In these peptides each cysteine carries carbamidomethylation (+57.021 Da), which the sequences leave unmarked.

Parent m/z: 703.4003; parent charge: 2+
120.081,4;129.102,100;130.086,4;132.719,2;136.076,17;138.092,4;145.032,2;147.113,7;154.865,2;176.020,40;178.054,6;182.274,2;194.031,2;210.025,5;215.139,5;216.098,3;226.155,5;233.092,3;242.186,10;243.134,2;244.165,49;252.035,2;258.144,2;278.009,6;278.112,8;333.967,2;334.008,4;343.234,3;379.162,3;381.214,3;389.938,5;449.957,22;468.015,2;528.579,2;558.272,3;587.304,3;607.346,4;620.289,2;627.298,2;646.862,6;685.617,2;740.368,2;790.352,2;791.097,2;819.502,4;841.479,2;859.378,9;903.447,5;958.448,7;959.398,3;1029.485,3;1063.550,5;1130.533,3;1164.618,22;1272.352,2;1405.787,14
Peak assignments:
129.102	y1-H2O
244.165	y2
1164.618	y10
136.076	immonium Y
1405.787	precursor
242.186	b2
147.113	y1
646.862	y11++
226.155	y2-H2O
819.502	y7
607.346	y5
130.086	y1-NH3
343.234	b3
587.304	b5
Likeliest peptide: IKTDEIVYSIPK, probability 0.99
Matched intensity: 55% | Bonds covered: 7 of 11 | From protein: Predicted metalloprotease, contains C-terminal PDZ domain (SAMN05444388_105107, A0A1M5NS18) | Location: 52-63 | Organism: Flavobacterium johnsoniae | Residues whose order the peaks leave open: D4-E5, I6-V7, Y8-I10

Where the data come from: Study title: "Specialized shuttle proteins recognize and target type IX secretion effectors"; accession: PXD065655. This sample is of Flavobacterium johnsoniae origin. Experimental condition: strain: CJ1827 (streptomycin-resistant derivative of ATCC 17061); material: cell lysate; medium: Casitone Yeast Extract (CYE); extract: anti-GFP co-immunoprecipitation after DSSO cross-linking. Digested with trypsin. Acquisition was done on Q Exactive Plus. Multiply charged fragments may be listed at their singly charged m/z, since the data were charge-deconvoluted.